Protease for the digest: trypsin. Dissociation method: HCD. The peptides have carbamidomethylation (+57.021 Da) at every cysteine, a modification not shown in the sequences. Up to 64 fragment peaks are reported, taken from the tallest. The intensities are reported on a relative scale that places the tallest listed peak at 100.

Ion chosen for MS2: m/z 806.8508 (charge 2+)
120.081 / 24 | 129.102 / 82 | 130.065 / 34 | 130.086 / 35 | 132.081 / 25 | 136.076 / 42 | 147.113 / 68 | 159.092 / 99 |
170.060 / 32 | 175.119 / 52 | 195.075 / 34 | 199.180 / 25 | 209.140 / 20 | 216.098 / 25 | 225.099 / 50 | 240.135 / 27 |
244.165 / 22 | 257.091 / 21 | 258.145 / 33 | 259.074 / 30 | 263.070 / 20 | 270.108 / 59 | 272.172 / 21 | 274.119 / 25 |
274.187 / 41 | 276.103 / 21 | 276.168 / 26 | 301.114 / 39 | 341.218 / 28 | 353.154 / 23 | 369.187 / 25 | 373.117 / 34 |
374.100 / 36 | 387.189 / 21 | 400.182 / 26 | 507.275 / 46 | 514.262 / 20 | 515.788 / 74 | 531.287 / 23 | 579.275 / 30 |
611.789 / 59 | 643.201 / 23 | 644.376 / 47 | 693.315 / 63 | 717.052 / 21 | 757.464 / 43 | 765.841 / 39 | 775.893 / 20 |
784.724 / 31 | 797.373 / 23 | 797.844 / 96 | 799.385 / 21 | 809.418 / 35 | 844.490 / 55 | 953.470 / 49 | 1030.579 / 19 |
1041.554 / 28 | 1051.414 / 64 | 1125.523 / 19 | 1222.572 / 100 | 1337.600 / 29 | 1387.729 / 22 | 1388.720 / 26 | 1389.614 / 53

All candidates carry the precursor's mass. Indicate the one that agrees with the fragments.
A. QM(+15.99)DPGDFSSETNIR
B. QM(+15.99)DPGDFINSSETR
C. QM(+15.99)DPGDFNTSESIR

The answer is B, QM(+15.99)DPGDFINSSETR. Per candidate, the matched b and y ions number 7 for A, 10 for B and 7 for C.

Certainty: 0.99
Ion assignments:
mz,ion
1222.572,y11
797.844,p-18^2+
693.315,y6
611.789,y11^2+
270.108,internal DPG
175.119,y1
953.470,y8
374.100,b3-17
373.117,b3-18
259.074,b2-17
579.275,y5
1337.600,y12
276.168,y2
120.081,immonium F
643.201,b6-17
276.103,b2
1125.523,y10